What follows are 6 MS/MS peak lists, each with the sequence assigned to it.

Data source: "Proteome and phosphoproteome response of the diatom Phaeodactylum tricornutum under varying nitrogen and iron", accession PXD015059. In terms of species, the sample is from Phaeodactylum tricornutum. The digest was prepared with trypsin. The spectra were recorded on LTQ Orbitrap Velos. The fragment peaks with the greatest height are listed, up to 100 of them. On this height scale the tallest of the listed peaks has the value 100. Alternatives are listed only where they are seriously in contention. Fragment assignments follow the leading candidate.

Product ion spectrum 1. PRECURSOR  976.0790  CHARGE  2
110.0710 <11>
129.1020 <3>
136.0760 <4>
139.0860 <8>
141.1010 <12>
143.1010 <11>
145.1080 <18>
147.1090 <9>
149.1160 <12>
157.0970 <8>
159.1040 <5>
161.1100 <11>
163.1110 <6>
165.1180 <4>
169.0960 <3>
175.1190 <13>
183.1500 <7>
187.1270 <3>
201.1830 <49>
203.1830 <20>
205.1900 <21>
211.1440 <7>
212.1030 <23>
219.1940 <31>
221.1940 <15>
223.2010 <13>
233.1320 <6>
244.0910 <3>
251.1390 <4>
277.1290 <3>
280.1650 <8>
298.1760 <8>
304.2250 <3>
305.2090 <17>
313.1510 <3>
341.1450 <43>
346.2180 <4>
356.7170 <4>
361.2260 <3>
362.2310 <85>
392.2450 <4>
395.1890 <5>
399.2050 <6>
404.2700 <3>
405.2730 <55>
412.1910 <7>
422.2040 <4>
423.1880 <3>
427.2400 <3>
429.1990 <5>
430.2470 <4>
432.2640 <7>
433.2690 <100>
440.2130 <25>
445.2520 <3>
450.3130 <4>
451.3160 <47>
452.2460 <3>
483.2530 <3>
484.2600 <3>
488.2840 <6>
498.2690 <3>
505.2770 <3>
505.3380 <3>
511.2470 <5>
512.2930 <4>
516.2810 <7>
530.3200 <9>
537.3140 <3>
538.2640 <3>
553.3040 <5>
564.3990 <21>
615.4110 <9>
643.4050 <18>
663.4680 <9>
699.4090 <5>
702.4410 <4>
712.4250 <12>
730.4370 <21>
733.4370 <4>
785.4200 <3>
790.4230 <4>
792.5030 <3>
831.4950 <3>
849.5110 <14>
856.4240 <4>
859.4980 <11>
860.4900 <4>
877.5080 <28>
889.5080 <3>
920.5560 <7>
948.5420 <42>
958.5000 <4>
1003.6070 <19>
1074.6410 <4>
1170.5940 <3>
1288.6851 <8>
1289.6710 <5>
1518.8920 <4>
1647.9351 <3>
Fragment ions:
* 141.1010 = internal-AP-CO
* 169.0960 = internal-AP
* 183.1500 = internal-PL-CO
* 211.1440 = internal-PL
* 212.1030 = internal-PN
* 244.0910 = internal-NQ(deam)
* 280.1650 = internal-PLS-H2O
* 298.1760 = internal-PLS
* 305.2090 = cleaved tag
* 341.1450 = internal-PNQ(deam)
* 362.2310 = b1+
* 405.2730 = a2+
* 433.2690 = b2+
* 440.2130 = internal-PNQ(deam)V
* 451.3160 = y1+
* 516.2810 = internal-PLSFA
* 530.3200 = b3+
* 564.3990 = y2+
* 615.4110 = a4+
* 643.4050 = b4+
* 663.4680 = y3+
* 702.4410 = a5+
* 712.4250 = b5-H2O+
* 730.4370 = b5+
* 792.5030 = y4+
* 849.5110 = a6+
* 859.4980 = b6-H2O+
* 877.5080 = b6+
* 948.5420 = b7+
* 1003.6070 = y6+
* 1074.6410 = y7+
* 1288.6851 = b10+
Match: (itraq8)-GAPLSFAPNQ(deam)VIK(itraq8), probability 98%
Intensity explained: 60%
Bond coverage: 11 of 12
Order not shown by the fragments: P8-N9

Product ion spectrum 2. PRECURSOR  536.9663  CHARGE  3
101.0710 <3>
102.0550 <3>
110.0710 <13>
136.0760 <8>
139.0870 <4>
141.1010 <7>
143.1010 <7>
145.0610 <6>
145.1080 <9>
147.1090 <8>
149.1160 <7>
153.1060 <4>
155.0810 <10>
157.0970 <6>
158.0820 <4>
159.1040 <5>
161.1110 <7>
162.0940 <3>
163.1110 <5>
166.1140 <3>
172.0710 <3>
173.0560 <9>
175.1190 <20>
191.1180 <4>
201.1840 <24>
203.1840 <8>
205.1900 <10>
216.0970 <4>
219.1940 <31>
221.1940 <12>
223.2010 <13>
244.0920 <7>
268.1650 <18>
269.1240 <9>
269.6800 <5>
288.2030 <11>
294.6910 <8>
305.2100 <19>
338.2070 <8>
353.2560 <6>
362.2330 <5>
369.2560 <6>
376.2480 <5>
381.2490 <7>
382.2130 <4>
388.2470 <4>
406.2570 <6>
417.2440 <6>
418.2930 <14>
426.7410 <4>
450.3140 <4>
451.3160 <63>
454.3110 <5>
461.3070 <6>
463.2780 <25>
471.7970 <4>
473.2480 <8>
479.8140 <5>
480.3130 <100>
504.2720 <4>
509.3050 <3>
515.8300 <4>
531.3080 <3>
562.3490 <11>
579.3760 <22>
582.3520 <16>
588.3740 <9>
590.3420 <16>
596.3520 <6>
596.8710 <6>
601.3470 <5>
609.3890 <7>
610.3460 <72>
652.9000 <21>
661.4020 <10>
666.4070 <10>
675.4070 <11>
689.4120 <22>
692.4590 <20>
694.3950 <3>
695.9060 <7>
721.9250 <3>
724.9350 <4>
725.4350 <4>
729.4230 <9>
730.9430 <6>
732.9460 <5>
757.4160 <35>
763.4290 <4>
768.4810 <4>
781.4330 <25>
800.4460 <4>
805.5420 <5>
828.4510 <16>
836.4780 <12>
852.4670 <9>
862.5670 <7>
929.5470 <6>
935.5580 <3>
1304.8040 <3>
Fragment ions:
* 216.0970 = internal-GAS
* 244.0920 = internal-AN(deam)G
* 269.6800 = y2++
* 305.2100 = cleaved tag
* 382.2130 = y5-H2O++
* 406.2570 = b1+
* 426.7410 = y6++
* 451.3160 = y1+
* 463.2780 = b2+
* 582.3520 = a3+
* 609.3890 = y3+
* 610.3460 = b3+
* 666.4070 = y4+
* 729.4230 = a4+
* 757.4160 = b4+
* 763.4290 = y5-H2O+
* 781.4330 = y5+
* 828.4510 = b5+
* 852.4670 = y6+
Match: (itraq8)-TGFFAN(deam)GASK(itraq8), probability 90%
Intensity explained: 31%
Bond coverage: 9 of 9
Order not shown by the fragments: none

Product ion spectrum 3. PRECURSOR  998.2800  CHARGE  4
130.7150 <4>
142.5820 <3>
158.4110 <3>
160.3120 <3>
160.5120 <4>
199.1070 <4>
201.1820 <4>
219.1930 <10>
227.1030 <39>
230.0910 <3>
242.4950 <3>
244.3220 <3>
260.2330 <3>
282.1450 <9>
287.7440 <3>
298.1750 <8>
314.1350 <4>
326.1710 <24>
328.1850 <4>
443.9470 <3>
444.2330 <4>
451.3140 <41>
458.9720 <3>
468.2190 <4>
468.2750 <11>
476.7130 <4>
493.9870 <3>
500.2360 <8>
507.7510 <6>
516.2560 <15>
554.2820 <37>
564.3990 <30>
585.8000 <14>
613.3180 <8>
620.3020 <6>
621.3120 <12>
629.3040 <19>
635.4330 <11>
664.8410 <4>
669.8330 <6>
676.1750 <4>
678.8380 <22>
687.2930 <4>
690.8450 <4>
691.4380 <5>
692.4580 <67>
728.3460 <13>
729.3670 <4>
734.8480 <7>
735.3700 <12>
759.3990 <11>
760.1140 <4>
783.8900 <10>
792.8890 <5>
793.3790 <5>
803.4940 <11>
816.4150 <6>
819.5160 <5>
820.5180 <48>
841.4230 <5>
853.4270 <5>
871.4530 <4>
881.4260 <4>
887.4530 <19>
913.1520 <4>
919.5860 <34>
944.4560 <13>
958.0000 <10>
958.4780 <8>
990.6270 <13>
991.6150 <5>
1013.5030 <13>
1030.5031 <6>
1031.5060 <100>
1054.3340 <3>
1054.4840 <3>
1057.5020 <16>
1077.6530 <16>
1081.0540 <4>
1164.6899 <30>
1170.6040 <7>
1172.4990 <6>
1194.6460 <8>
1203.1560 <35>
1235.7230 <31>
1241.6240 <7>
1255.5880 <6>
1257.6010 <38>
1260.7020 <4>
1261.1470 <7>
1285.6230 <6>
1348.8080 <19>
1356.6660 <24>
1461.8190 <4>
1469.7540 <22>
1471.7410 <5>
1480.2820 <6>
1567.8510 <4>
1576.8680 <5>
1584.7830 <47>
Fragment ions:
* 199.1070 = internal-PT
* 227.1030 = internal-PE
* 314.1350 = internal-SPE
* 326.1710 = internal-PEV
* 328.1850 = internal-VLD
* 451.3140 = y1+
* 468.2750 = b1+
* 500.2360 = internal-PTTAE
* 554.2820 = internal-PEVLD
* 564.3990 = y2+
* 613.3180 = internal-PTTAEI
* 635.4330 = y3+
* 692.4580 = y4+
* 759.3990 = b4+
* 803.4940 = y5-NH3+
* 816.4150 = b5+
* 820.5180 = y5+
* 887.4530 = b6+
* 919.5860 = y6+
* 990.6270 = y7+
* 1013.5030 = b8-H2O+
* 1031.5060 = b8+
* 1077.6530 = y8+
* 1164.6899 = y9+
* 1194.6460 = y21-NH3++
* 1203.1560 = y21++
* 1235.7230 = y10+
* 1257.6010 = b10+
* 1348.8080 = y11+
* 1356.6660 = b11+
* 1469.7540 = b12+
* 1584.7830 = b13+
Match: (itraq8)-YGSFGAGSPEVLDPTTAEIDTDILASSAVQGALK(itraq8) at M+1, probability 99%
Intensity explained: 65%
Bond coverage: 20 of 33
Order not shown by the fragments: G2-F4, G7-S8, P9-E10, P14-I23

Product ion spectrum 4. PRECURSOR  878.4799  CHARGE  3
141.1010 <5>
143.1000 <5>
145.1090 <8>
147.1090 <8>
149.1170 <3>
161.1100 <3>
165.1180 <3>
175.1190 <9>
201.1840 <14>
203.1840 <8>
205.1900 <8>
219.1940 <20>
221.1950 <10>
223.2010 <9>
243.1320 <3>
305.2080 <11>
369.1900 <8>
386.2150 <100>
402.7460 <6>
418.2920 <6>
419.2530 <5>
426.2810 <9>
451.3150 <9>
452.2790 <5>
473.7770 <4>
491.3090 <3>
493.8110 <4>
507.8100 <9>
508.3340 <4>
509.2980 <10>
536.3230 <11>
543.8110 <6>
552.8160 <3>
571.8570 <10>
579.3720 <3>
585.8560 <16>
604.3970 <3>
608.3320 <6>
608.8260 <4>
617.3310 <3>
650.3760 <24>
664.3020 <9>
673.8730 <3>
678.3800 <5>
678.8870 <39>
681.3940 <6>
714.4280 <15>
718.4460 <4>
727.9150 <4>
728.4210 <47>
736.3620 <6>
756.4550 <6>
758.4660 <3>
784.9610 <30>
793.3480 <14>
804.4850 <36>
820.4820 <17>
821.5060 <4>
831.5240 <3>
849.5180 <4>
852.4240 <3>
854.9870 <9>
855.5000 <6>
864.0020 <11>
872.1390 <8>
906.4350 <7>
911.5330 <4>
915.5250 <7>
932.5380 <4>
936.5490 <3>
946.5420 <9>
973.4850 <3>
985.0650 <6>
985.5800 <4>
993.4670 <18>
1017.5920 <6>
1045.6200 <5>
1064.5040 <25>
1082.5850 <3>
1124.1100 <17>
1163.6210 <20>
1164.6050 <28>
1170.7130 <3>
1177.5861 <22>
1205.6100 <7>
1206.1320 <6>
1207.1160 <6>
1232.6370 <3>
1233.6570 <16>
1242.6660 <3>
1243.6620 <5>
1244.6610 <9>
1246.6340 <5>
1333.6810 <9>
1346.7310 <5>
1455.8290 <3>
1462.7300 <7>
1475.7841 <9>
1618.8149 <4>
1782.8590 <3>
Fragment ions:
* 175.1190 = y1+
* 243.1320 = internal-IE
* 369.1900 = y3-NH3+
* 386.2150 = y3+
* 419.2530 = b1+
* 426.2810 = b2++
* 507.8100 = b3++
* 536.3230 = b4++
* 585.8560 = b5++
* 650.3760 = b6++
* 664.3020 = y5+
* 678.8870 = b7++
* 728.4210 = b8++
* 784.9610 = b9++
* 793.3480 = y6+
* 820.4820 = b10++
* 854.9870 = b11-H2O++
* 855.5000 = b11-NH3++
* 864.0020 = b11++
* 872.1390 = p-H2O+++
* 906.4350 = y7+
* 911.5330 = b12-H2O++
* 985.0650 = b13++
* 993.4670 = y8+
* 1064.5040 = y9+
* 1124.1100 = b15++
* 1163.6210 = b16-H2O++
* 1170.7130 = b5+
* 1177.5861 = y10+
* 1333.6810 = y12+
* 1455.8290 = b8+
* 1462.7300 = y13+
* 1618.8149 = y15+
Match: (itraq8)-NK(itraq8)YGVEGVIASIEYDPNR at M+1, probability 99%
Intensity explained: 54%
Bond coverage: 15 of 17
Order not shown by the fragments: Y14-D15, P16-N17

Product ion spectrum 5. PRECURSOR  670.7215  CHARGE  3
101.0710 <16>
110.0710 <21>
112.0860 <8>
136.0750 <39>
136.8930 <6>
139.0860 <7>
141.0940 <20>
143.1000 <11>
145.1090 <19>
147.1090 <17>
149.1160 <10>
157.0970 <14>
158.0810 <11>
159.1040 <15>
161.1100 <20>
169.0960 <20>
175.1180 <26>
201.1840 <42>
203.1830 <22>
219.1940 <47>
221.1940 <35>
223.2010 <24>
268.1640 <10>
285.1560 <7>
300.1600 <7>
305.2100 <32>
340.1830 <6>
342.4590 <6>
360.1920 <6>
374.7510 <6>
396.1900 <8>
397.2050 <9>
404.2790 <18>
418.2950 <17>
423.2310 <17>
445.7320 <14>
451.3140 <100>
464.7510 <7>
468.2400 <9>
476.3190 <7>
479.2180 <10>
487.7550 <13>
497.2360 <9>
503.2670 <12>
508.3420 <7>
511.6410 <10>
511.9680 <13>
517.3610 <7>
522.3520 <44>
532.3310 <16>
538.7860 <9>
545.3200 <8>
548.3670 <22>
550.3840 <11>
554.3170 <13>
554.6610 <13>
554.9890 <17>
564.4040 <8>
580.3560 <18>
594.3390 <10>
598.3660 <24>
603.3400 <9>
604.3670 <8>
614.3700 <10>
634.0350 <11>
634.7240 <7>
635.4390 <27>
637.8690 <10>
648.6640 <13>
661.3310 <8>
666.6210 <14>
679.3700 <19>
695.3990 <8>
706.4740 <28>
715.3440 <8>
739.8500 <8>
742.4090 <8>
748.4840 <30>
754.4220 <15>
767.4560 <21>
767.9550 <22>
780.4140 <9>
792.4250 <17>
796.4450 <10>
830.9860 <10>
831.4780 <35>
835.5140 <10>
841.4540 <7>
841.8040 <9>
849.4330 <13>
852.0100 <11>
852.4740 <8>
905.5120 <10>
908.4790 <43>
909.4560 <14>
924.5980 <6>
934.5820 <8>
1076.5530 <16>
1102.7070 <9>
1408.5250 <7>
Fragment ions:
* 101.0710 = immonium Q
* 268.1640 = internal-PAV
* 305.2100 = cleaved tag
* 397.2050 = internal-PAVQ(deam)
* 451.3140 = y1+
* 468.2400 = internal-PAVQ(deam)A
* 522.3520 = y2+
* 532.3310 = b2+
* 635.4390 = y3+
* 679.3700 = b3+
* 706.4740 = y4+
* 780.4140 = b4+
* 796.4450 = y12++
* 835.5140 = y5+
* 908.4790 = b5+
* 934.5820 = y6+
* 1076.5530 = b7+
Match: (itraq8)-NLM(ox)TQPAVQ(deam)ALAK(itraq8), probability 98%
Intensity explained: 26%
Bond coverage: 11 of 12
Order not shown by the fragments: P6-A7

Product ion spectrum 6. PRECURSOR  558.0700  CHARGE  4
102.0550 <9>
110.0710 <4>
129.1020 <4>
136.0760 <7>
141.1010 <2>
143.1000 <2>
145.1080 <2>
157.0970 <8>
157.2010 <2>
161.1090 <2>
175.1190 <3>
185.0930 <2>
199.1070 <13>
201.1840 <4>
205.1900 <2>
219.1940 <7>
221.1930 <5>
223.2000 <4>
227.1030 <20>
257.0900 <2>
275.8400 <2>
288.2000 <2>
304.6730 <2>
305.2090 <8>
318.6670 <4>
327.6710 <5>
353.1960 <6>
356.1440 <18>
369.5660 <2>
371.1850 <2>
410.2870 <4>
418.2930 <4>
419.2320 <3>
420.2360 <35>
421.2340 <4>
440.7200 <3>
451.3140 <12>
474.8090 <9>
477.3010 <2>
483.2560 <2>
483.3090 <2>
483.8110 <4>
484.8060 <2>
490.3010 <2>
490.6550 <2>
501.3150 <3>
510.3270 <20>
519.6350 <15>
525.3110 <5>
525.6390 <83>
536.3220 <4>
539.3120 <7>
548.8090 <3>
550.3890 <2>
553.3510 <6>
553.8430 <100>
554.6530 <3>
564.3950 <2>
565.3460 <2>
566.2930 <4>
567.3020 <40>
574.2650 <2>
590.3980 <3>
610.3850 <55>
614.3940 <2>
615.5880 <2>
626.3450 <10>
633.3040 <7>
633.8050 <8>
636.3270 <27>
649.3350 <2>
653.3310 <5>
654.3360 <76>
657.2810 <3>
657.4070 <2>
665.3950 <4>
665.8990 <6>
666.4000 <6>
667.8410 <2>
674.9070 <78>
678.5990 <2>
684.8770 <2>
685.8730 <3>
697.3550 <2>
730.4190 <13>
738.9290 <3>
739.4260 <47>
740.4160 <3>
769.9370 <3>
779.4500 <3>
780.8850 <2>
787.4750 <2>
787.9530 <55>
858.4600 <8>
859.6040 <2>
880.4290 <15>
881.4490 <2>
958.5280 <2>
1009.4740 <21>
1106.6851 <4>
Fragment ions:
* 102.0550 = immonium E
* 157.0970 = internal-SP-CO
* 185.0930 = internal-SP
* 199.1070 = internal-PE-CO
* 227.1030 = internal-PE
* 305.2090 = cleaved tag
* 356.1440 = internal-PEE
* 369.5660 = y7+++
* 410.2870 = y4++
* 420.2360 = b1+
* 451.3140 = y1+
* 474.8090 = y5++
* 510.3270 = y6++
* 525.6390 = y11+++
* 539.3120 = a2+
* 553.8430 = y7++
* 554.6530 = y12+++
* 567.3020 = b2+
* 590.3980 = y2-NH3+
* 610.3850 = y8++
* 626.3450 = a3+
* 636.3270 = b3-H2O+
* 654.3360 = b3+
* 665.8990 = y9-H2O++
* 666.4000 = y9-NH3++
* 674.9070 = y9++
* 730.4190 = y10-H2O++
* 739.4260 = y10++
* 779.4500 = y11-NH3++
* 787.9530 = y11++
* 880.4290 = b5+
* 1009.4740 = b6+
* 1106.6851 = y7+
Match: (itraq8)-DFSPEEISAQ(deam)VLRK(itraq8) at M+1, probability 90%
Intensity explained: 78%
Bond coverage: 11 of 13
Order not shown by the fragments: V11-R13